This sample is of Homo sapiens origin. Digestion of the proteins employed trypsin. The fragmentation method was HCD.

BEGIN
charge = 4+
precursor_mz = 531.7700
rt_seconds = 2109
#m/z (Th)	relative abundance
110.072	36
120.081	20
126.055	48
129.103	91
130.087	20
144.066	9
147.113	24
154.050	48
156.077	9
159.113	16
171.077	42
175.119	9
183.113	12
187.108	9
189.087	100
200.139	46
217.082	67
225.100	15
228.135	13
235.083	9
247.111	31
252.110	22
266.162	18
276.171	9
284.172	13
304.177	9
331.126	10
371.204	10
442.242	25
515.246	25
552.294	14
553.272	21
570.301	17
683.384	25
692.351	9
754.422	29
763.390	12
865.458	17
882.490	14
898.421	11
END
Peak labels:
mz,ion
189.09,a2
129.10,y1-18
217.08,b2
200.14,int(NI-28)
110.07,immonium H
754.42,y7
683.38,y6
442.24,y4
147.11,y1
252.11,int(NH)
553.27,y5-17
130.09,y1-17
120.08,immonium F
266.16,y2-18
570.30,y5
865.46,y8-17
225.10,int(SH)
552.29,y5-18
284.17,y2
228.14,int(NI)
371.20,y3
331.13,b3
276.17,int(FK)
Interpretation: SENINHNSAFKQAIQASHK [very high, 99%]
Modified residues: none | Calculated mass: 2123.0508 Da | Mass error: +0.0 ppm | Protein: Complement component C6 (C6, P13671) | Precursor neutral mass: 2123.051 Da | Residues whose order the peaks leave open: S1-E2, I4-Q12